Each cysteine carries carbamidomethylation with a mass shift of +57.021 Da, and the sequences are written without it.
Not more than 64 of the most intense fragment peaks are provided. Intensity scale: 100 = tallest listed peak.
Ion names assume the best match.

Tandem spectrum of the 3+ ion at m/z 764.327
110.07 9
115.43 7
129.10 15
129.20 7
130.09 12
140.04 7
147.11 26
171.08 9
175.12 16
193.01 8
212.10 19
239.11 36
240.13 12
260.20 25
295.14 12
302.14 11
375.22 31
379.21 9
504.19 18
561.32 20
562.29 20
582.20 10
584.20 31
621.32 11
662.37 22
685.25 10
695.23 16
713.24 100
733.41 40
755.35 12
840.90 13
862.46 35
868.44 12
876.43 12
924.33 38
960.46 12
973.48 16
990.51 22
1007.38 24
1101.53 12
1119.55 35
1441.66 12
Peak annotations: {"110.07": "immonium H", "129.10": "y1-H2O", "130.09": "y1-NH3", "147.11": "y1", "212.10": "int(PN)", "239.11": "b2", "260.20": "y2", "302.14": "int(EAT)", "375.22": "y3", "504.19": "b9-H2O++", "561.32": "y5", "584.20": "b5", "662.37": "y6", "695.23": "b6-H2O", "713.24": "b6", "733.41": "y7", "862.46": "y8", "924.33": "b8", "973.48": "y9-NH3", "990.51": "y9", "1007.38": "b9-H2O", "1101.53": "y10-H2O", "1119.55": "y10"}
Shortlist:
1) THDDDEPNTM[+15.9949]EQEATSVDLK (99%)
Modifications: oxidation on M10 | Molecular formula: C91H143N25O42S | Calculated monoisotopic mass: 2289.9543 Da | Cleavages seen: 13 of 19 | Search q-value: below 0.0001 | Source protein: Transmembrane protein (TGME49_254470, S8GT06) | Location: 557-576

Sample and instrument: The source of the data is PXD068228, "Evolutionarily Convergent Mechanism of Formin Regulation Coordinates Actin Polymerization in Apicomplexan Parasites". The sample derives from Toxoplasma gondii ME49. Recorded for this sample: strain: ME49; extract: in-gel tryptic digest. Peptides were generated by digestion with trypsin. Mass spectrometer: Orbitrap Eclipse.